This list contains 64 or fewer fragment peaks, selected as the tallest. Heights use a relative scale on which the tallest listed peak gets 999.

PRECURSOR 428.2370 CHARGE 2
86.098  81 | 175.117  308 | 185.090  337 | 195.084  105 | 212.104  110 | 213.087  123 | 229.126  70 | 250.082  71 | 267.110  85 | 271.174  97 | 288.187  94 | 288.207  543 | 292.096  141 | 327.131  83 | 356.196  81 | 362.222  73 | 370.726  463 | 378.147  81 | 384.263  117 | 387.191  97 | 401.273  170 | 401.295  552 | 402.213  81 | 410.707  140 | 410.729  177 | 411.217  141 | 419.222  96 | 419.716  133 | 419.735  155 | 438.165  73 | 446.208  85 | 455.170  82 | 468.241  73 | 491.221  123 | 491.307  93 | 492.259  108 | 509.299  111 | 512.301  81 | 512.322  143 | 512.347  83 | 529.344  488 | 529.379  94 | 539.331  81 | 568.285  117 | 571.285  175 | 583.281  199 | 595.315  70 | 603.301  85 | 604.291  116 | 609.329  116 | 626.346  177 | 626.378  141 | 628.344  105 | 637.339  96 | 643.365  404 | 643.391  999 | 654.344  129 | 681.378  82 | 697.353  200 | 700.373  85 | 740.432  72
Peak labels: 175.117 -> y1, 288.207 -> y2, 401.295 -> y3, 529.344 -> y4, 643.391 -> y5, 740.432 -> y6, 370.726 -> y6++, 213.087 -> b2, 327.131 -> b3, 271.174 -> y2-NH3, 384.263 -> y3-NH3, 512.322 -> y4-NH3, 438.165 -> b4-NH3, 185.090 -> a2, 212.104 -> int(PN), 356.196 -> int(NQL), 86.098 -> imm(L/I)
Candidates, best first:
1) DPNQLIR | 99%
Calculated mass: 854.4610 Da | Mass error: -1.8 ppm | Explained intensity: 47% | Cleavages seen: 6 of 6 | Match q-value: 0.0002 | Measured neutral mass: 854.459 Da

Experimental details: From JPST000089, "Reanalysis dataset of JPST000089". The sample was taken from Homo sapiens. Proteolytic enzyme: trypsin. Acquired on TripleTOF 5600.